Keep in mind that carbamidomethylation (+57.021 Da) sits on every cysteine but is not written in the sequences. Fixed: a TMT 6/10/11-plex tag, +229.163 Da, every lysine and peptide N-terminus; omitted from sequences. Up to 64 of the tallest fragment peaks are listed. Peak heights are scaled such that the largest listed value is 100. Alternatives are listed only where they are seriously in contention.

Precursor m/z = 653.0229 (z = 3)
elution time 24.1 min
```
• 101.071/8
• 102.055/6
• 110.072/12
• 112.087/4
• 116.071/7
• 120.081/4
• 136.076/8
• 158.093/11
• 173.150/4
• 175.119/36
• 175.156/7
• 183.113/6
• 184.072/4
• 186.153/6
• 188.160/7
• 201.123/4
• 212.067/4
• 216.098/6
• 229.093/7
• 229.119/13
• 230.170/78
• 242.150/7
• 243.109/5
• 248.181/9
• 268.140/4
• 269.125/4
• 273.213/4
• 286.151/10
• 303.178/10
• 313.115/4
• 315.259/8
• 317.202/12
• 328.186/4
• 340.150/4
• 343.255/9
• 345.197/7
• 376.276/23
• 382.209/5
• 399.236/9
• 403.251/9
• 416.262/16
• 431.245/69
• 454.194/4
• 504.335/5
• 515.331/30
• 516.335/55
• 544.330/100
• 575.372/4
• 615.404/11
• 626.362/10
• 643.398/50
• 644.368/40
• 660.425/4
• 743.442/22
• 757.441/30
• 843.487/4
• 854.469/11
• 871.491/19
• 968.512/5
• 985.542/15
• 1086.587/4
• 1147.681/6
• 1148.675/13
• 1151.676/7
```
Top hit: SNLVNNTNQVEVLQR
Chance of being right: 0.99
Modified residues: only the fixed ones
Formula: C79[13C]4H142N25[15N]O28
Calculated mass: 1956.0591 Da
Error: -6.3 ppm
Matched intensity: 76%
From protein: RNA helicase (ddx19a, B3DFU8)
Organism: Danio rerio
Neutral mass: 1956.047 Da
Stretches of unproven order: N8-Q9
Annotated peaks: 175.119 [y1], 303.178 [y2], 416.262 [y3], 515.331 [y4], 644.368 [y5], 743.442 [y6], 985.542 [y8], 317.202 [b1], 431.245 [b2], 544.330 [b3], 643.398 [b4], 757.441 [b5], 871.491 [b6], 158.093 [y1-17], 286.151 [y2-17], 399.236 [y3-17], 968.512 [y8-17], 403.251 [a2], 516.335 [a3], 615.404 [a4], 843.487 [a6], 201.123 [internal-VE-28], 216.098 [internal-NT], 229.093 [internal-NN], 229.119 [internal-VE], 242.150 [internal-LQ], 243.109 [internal-NQ], 328.186 [internal-VEV], 101.071 [immonium Q], 102.055 [immonium E], 112.087 [immonium R-17], 230.170 [tag ion]

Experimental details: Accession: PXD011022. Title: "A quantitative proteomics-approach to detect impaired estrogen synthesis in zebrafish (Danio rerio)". Derived from Danio rerio. Digestion protease: trypsin. The instrument in this experiment was Q Exactive.